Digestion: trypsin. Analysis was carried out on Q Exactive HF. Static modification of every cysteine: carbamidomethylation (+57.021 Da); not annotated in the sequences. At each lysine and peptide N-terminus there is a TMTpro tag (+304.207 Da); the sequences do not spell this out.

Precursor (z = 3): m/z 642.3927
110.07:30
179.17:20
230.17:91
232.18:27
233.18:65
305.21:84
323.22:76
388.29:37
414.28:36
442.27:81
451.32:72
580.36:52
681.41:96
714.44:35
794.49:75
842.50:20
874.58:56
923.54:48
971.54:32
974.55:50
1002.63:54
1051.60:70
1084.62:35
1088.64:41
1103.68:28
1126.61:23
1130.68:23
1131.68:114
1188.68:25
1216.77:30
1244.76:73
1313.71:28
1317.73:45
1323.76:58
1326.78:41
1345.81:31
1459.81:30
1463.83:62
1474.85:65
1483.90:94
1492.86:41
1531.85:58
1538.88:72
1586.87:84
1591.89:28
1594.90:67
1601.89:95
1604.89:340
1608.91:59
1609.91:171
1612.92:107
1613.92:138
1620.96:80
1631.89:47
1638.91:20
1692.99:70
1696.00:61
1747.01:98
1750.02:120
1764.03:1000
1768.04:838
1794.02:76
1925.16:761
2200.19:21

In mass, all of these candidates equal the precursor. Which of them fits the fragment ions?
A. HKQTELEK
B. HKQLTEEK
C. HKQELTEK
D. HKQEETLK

Result: C, HKQELTEK.

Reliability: 99%
Matched peaks: {"y1": 451.32, "y2": 580.36, "y3": 681.41, "y4": 794.49, "y5": 923.54, "y6": 1051.60, "y7": 1483.90, "b1": 442.27, "b2": 874.58, "b3": 1002.63, "b4": 1131.68, "b5": 1244.76, "b6": 1345.81, "b7": 1474.85, "a1": 414.28, "a4": 1103.68, "a5": 1216.77, "precursor": 1925.16, "H immonium": 110.07, "whole tag": 305.21}